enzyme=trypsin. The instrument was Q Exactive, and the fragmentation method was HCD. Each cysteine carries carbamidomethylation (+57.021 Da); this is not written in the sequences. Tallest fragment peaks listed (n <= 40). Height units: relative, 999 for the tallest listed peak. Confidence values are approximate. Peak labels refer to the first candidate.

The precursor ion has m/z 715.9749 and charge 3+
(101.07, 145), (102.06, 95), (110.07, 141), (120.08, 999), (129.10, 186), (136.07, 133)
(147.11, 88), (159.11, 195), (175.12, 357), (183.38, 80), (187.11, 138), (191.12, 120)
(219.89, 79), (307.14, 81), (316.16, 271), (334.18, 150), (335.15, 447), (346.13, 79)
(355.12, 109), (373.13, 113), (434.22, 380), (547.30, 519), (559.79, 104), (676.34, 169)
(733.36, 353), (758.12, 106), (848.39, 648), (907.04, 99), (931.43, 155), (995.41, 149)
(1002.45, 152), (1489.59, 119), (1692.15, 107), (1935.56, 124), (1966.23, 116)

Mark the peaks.
ion	m/z
y1 +R	175.12
y2 +C	335.15
y3 +V	434.22
y4 +L	547.30
y5 +E	676.34
y6 +G	733.36
y7 +D	848.39
b2 +VS	187.11
b3 +F	334.18
y8-CH4SO	931.43
b3-H2O	316.16
a2	159.11
immonium Q	101.07
immonium E	102.06
immonium F	120.08

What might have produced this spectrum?
#1 VSFASTDEQDAM(ox)DGELVCR [confident]

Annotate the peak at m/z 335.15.
The ion y2 accounts for m/z 335.15: the last 2 residues (CR), charge 1+.

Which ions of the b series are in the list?
b2 and b3.

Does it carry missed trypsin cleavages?
It has none.